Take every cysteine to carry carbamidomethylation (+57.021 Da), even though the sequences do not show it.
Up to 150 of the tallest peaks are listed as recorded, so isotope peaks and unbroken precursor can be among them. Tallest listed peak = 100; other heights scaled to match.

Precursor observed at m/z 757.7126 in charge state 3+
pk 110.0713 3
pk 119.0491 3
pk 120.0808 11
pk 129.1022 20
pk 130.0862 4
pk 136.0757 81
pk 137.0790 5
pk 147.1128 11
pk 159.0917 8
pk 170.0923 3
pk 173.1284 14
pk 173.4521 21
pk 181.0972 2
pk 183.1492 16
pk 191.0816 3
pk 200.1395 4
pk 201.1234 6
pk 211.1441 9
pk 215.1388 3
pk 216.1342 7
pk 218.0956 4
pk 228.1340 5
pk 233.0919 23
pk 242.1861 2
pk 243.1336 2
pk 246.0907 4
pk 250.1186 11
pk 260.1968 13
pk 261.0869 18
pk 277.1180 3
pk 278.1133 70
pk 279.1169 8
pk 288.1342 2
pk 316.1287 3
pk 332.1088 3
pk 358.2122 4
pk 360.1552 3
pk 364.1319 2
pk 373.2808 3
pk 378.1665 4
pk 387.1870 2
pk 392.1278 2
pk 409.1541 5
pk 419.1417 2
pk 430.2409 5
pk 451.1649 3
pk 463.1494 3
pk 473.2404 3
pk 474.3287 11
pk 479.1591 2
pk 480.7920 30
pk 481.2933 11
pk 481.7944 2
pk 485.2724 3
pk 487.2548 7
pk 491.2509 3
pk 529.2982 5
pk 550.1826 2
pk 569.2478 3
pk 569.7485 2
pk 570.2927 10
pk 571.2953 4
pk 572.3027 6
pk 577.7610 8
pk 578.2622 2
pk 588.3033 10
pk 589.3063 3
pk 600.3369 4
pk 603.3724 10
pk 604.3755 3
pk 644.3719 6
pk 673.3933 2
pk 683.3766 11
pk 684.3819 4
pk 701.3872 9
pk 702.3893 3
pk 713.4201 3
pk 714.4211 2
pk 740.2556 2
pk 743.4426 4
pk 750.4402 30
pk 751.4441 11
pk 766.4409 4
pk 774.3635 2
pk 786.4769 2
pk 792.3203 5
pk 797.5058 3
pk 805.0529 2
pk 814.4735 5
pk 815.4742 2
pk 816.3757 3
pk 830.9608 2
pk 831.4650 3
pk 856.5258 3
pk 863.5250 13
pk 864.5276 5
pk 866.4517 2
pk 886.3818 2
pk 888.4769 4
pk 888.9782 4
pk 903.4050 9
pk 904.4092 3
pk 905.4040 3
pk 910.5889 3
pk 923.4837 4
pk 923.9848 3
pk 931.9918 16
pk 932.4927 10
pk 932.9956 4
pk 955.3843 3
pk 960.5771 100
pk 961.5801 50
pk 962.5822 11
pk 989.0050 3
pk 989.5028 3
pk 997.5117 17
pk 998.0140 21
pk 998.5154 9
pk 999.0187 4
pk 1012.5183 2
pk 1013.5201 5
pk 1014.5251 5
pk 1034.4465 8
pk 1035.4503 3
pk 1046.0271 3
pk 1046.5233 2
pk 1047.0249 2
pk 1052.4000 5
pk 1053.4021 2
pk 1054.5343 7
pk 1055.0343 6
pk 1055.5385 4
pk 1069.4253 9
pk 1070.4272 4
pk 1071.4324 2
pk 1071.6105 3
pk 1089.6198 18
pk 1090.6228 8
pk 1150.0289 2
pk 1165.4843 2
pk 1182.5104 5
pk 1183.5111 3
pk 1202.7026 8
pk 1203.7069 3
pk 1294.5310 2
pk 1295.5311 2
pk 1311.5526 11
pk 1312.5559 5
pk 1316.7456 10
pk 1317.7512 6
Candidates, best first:
- YNMSDESKNLEPLFETILK (0.99)
Theoretical neutral mass: 2270.1141 Da
Share of listed intensity explained: 78%
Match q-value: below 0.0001
Residues whose order the peaks leave open: S7-K8
Annotation: 120.0808: immonium F | 129.1022: y_1-H2O | 130.0862: y_1-NH3 | 136.0757: immonium Y | 137.0790: immonium Y isotope | 147.1128: y_1 | 183.1492: int PL-CO | 200.1395: int NL-CO | 211.1441: int PL | 215.1388: int TI | 216.1342: int SK | 218.0956: int NM-CO | 228.1340: int NL | 242.1861: y_2-H2O | 243.1336: int LE | 246.0907: int NM | 250.1186: a_2 | 260.1968: y_2 | 261.0869: b_2-NH3 | 277.1180: int FE | 278.1133: b_2 | 279.1169: b_2 isotope | 332.1088: int SDE | 358.2122: int PLF | 360.1552: int FET-H2O | 373.2808: y_3 | 378.1665: int FET | 392.1278: b_3-NH3 | 409.1541: b_3 | 419.1417: int SDES | 463.1494: int MSDE | 474.3287: y_4 | 479.1591: b_4-NH3 | 480.7920: y_8^2 | 481.2933: y_8^2 isotope | 481.7944: y_8^2 2nd isotope | 485.2724: int KNLE | 487.2548: int EPLF | 491.2509: int LFET | 588.3033: int PLFET | 589.3063: int PLFET isotope | 603.3724: y_5 | 604.3755: y_5 isotope | 701.3872: int PLFETI | 702.3893: int PLFETI isotope | 740.2556: b_6 | 750.4402: y_6 | 751.4441: y_6 isotope | 766.4409: y_13^2 | 830.9608: y_14^2 | 831.4650: y_14^2 isotope | 863.5250: y_7 | 864.5276: y_7 isotope | 888.4769: y_15^2 | 888.9782: y_15^2 isotope | 923.4837: y_16-NH3^2 | 923.9848: y_16-NH3^2 isotope | 931.9918: y_16^2 | 932.4927: y_16^2 isotope | 932.9956: y_16^2 2nd isotope | 955.3843: b_8 | 960.5771: y_8 | 961.5801: y_8 isotope | 962.5822: y_8 2nd isotope | 989.0050: y_17-NH3^2 | 989.5028: y_17-NH3^2 isotope | 997.5117: y_17^2 | 998.0140: y_17^2 isotope | 998.5154: y_17^2 2nd isotope | 999.0187: y_17^2 3rd isotope | 1046.0271: y_18-NH3^2 | 1046.5233: y_18-NH3^2 isotope | 1047.0249: y_18-NH3^2 2nd isotope | 1052.4000: b_9-NH3 | 1053.4021: b_9-NH3 isotope | 1054.5343: y_18^2 | 1055.0343: y_18^2 isotope | 1055.5385: y_18^2 2nd isotope | 1069.4253: b_9 | 1070.4272: b_9 isotope | 1071.4324: b_9 2nd isotope | 1071.6105: y_9-H2O | 1089.6198: y_9 | 1090.6228: y_9 isotope | 1165.4843: b_10-NH3 | 1182.5104: b_10 | 1183.5111: b_10 isotope | 1202.7026: y_10 | 1203.7069: y_10 isotope | 1294.5310: b_11-NH3 | 1295.5311: b_11-NH3 isotope | 1311.5526: b_11 | 1312.5559: b_11 isotope | 1316.7456: y_11 | 1317.7512: y_11 isotope

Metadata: The study's record names Sulfurospirillum multivorans and Sulfurospirillum cavolei NBRC 109482. Experimental condition: material: cells; extract: crude extract, short SDS gel cleanup. Protease: trypsin. Note that the data were acquired on Orbitrap Fusion with HCD fragmentation.